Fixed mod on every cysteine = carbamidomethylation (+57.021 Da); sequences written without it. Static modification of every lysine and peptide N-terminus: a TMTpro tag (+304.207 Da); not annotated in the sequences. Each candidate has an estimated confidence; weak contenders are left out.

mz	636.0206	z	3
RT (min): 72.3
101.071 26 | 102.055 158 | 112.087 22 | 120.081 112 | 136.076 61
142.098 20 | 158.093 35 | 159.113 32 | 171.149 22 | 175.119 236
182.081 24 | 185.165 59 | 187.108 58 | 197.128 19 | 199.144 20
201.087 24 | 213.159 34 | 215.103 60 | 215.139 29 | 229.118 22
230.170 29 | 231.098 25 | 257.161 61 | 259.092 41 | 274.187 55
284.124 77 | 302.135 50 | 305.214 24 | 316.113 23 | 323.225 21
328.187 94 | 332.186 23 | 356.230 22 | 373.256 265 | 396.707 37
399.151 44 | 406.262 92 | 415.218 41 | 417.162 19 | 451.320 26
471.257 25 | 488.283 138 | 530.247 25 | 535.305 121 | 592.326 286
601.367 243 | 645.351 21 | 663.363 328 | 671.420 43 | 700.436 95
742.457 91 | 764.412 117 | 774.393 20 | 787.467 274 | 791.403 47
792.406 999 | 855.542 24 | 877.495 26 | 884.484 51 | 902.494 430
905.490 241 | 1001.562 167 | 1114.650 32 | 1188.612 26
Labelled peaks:
| m/z | ion |
|---|---|
| 175.119 | y(1) |
| 274.187 | y(2) |
| 373.256 | y(3) |
| 488.283 | y(4) |
| 601.367 | y(5) |
| 700.436 | y(6) |
| 787.467 | y(7) |
| 902.494 | y(8) |
| 1001.562 | y(9) |
| 1114.650 | y(10) |
| 406.262 | b(1) |
| 535.305 | b(2) |
| 592.326 | b(3) |
| 663.363 | b(4) |
| 792.406 | b(5) |
| 905.490 | b(6) |
| 158.093 | y(1)-NH3 |
| 257.161 | y(2)-NH3 |
| 356.230 | y(3)-NH3 |
| 471.257 | y(4)-NH3 |
| 884.484 | y(8)-H2O |
| 645.351 | b(4)-H2O |
| 774.393 | b(5)-H2O |
| 1188.612 | b(9)-H2O |
| 764.412 | a(5) |
| 877.495 | a(6) |
| 159.113 | internal-SV-CO |
| 171.149 | internal-VV-CO |
| 185.165 | internal-LV-CO |
| 187.108 | internal-SV |
| 199.144 | internal-VV |
| 201.087 | internal-AE |
| 213.159 | internal-LV |
| 215.103 | internal-VD |
| 229.118 | internal-LD |
| 284.124 | internal-VDS-H2O |
| 302.135 | internal-VDS |
| 328.187 | internal-LVD |
| 415.218 | internal-LVDS |
| 102.055 | imm(E) |
| 112.087 | imm(R-NH3) |
| 305.214 | whole tag |
First choice: TEGAELVDSVLDVVR [99%]
Formula: C76[13C]7H141N19[15N]2O29
Theoretical neutral mass: 1905.0380 Da
Explained intensity: 87%
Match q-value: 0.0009
Observed mass: 1905.040 Da
Peptide ends: one end was not made by the enzyme
Residues whose order the peaks leave open: none

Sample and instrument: The sample material stems from Homo sapiens. The sample: strain: PC3; fraction: 7. Digestion protease: trypsin. Fragment spectra were generated by HCD and measured on Q Exactive.